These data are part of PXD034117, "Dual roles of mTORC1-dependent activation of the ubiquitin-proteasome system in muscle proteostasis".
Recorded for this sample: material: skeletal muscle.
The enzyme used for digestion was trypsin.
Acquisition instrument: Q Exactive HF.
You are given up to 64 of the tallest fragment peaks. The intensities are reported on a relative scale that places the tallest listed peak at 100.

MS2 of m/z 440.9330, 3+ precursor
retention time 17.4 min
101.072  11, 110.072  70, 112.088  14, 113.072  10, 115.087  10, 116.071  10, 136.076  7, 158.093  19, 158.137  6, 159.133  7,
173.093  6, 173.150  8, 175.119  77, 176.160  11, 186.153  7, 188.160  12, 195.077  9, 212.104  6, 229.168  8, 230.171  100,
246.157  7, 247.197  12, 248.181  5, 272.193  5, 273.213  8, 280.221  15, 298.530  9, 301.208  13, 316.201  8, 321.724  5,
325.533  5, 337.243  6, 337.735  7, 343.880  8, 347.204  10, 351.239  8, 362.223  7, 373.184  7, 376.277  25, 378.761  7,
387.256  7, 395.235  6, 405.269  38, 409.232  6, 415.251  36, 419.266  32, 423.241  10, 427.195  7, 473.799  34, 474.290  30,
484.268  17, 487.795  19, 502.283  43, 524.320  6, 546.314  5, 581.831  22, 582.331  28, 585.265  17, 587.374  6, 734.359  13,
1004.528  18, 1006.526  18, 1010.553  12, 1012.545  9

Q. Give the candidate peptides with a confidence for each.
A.
1. (+229.16)-K(+229.16)SYHTAR (confidence 99%)

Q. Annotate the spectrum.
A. {"175.119": "y1 +R", "246.157": "y2 +A", "347.204": "y3 +T", "484.268": "y4 +H", "734.359": "y6 +SY", "337.735": "b2²⁺ +(+229.16)-K(+229.16)S", "419.266": "b3²⁺ +Y", "487.795": "b4²⁺ +H", "158.093": "y1-NH3", "110.072": "imm. H", "112.088": "imm. R-NH3", "136.076": "imm. Y", "230.171": "tag ion"}

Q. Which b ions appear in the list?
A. b2, b3 and b4.

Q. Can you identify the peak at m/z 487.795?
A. m/z 487.795: b4²⁺, the first 4 residues (KSYH), charge 2+.

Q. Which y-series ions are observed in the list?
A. y1, y2, y3, y4 and y6.

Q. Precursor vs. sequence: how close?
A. Expected m/z 440.9311; deviation +4.2 ppm.